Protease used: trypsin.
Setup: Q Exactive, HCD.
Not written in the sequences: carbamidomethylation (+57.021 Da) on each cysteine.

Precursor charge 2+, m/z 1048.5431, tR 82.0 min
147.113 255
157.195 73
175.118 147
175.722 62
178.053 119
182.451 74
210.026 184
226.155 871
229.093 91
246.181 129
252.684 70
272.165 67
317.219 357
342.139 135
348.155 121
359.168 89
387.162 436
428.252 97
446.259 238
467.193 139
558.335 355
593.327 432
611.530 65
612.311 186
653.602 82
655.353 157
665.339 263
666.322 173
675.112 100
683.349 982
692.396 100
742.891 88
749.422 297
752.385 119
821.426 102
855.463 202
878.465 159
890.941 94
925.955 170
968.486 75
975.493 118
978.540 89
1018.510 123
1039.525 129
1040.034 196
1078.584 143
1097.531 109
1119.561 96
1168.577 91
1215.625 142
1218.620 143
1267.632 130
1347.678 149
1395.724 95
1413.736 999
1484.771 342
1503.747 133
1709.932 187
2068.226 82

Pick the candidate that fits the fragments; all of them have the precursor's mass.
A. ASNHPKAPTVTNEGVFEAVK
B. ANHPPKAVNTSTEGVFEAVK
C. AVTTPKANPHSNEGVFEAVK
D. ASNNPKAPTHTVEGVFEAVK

D, that is, ASNNPKAPTHTVEGVFEAVK. In terms of matched b and y ions, the counts are 14 for A, 14 for B, 15 for C and 26 for D.

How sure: near certain, 99%
Peak labels:
mz,ion
147.113,y1
226.155,PK internal
229.093,NN internal
246.181,y2
317.219,y3
348.155,FEA internal
359.168,a4
387.162,b4
428.252,y4-H2O
446.259,y4
467.193,b5-NH3
593.327,y5
612.311,b6
655.353,a7
665.339,b7-H2O
666.322,b7-NH3
683.349,b7
692.396,y6
742.891,y14++
749.422,y7
752.385,b15++
855.463,y16++
878.465,y8
925.955,b18++
975.493,b19++
1018.510,b10
1039.525,precursor-H2O++
1040.034,precursor-NH3++
1078.584,y10
1119.561,b11
1215.625,y11
1218.620,b12
1347.678,b13
1395.724,y13-H2O
1413.736,y13
1484.771,y14
1503.747,b15
1709.932,y16